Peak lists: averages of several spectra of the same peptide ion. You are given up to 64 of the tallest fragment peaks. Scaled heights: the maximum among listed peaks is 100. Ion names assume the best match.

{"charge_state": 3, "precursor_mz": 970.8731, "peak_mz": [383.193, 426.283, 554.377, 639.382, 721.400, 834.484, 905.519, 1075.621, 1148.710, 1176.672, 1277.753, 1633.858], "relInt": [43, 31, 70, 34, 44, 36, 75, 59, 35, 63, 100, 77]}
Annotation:
| m/z | ion |
|---|---|
| 721.400 | y7 |
| 834.484 | y8 |
| 905.519 | y9 |
| 1075.621 | y11 |
| 1176.672 | y12 |
| 1633.858 | y17 |
| 426.283 | b4 |
| 554.377 | b5 |
| 1148.710 | b11 |
| 1277.753 | b12 |
| 639.382 | b12(2+) |
| 383.193 | internal PGVE |
Suggested sequence: RGVLKPGVELVEPTSGN(deam)TGIALAYVAAAR, probable
Modifications: deamidation on N17
Molecular formula: C129H216N36O40
Share of listed intensity explained: 100%
Protein: Cysteine synthase A (cysK, P0ABK5)
Species: Escherichia coli
Residues whose order the peaks leave open: R1-L4, P6-V11, P13-N17, G19-I20, A23-R29

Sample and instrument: The biological material was derived from Escherichia coli. The peptide ions were fragmented by HCD.